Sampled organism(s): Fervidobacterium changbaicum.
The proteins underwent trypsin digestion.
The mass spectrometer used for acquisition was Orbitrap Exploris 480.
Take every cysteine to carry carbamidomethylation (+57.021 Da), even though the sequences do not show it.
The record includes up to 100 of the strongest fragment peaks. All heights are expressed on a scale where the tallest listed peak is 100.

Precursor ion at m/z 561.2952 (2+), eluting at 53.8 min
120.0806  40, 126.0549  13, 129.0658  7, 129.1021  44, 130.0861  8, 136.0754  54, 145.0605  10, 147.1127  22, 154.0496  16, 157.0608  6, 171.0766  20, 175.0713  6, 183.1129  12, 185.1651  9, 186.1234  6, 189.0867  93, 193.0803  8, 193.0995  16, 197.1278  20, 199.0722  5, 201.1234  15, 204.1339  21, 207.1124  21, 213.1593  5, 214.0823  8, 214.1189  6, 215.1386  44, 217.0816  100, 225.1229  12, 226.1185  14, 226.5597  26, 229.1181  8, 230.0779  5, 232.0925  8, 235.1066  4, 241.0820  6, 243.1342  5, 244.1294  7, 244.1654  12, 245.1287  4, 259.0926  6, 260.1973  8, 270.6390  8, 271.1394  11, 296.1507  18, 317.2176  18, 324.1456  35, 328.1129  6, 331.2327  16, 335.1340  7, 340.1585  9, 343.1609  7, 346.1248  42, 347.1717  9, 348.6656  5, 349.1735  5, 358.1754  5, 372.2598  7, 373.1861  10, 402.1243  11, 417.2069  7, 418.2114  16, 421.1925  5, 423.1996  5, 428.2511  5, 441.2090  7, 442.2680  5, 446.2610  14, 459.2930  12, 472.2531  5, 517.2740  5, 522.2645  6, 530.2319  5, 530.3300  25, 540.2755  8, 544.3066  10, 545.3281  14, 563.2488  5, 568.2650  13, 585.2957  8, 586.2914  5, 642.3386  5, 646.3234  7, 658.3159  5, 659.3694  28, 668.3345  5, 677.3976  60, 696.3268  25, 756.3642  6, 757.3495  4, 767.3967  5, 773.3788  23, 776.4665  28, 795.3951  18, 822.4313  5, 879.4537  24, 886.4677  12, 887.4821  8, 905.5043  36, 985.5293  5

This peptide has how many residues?
Residues: 10.

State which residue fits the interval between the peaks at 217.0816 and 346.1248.
A difference of 129.0432 is observed; it matches glutamate (E), residue mass 129.0426.

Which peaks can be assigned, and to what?
120.0806: imm F, 129.1021: y1-18, 130.0861: y1-17, 147.1127: y1, 189.0867: a2, 199.0722: b2-18, 217.0816: b2, 260.1973: y2, 271.1394: int AQA, 328.1129: b3-18, 331.2327: y3, 346.1248: b3, 347.1717: int FAQ, 418.2114: int FAQA, 442.2680: y4-17, 459.2930: y4, 530.3300: y5, 677.3976: y6, 776.4665: y7, 905.5043: y8

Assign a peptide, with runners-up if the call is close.
SEEVFAQALK (0.99)